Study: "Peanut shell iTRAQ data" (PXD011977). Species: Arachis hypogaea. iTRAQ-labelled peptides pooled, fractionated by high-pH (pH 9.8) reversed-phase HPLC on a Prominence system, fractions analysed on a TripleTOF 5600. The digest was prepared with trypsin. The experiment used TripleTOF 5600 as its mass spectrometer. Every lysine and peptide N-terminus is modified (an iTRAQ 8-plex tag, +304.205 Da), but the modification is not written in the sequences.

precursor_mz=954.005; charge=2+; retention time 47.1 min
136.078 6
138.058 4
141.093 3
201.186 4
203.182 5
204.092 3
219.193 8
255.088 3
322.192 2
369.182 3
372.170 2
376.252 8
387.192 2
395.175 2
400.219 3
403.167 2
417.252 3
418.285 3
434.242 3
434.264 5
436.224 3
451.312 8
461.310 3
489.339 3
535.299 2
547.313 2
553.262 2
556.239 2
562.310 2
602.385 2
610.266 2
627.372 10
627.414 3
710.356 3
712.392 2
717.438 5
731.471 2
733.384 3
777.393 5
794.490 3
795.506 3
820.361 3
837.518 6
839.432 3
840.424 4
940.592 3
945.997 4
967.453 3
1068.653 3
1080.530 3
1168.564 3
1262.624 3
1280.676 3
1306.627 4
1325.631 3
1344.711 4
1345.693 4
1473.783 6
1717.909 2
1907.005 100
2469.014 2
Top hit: EEFEQLSIPILER
Chance of being right: 99%
Competing matches: -
Formula: C79[13C]7H139N20[15N]O27; Calculated mass: 1906.0354 Da; Intensity explained: 15%; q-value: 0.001; Organism: Arachis hypogaea; Neutral mass: 1905.995 Da; Order taken from the database: E2-F3, S7-I8, P9-I10, L11-R13
Interpreted peaks:
400.219 y3-NH3
417.252 y3
434.264 b1
535.299 a2
627.372 y5
710.356 b3
940.592 y8
967.453 b5
1068.653 y9
1080.530 b6
1280.676 b8
1473.783 y12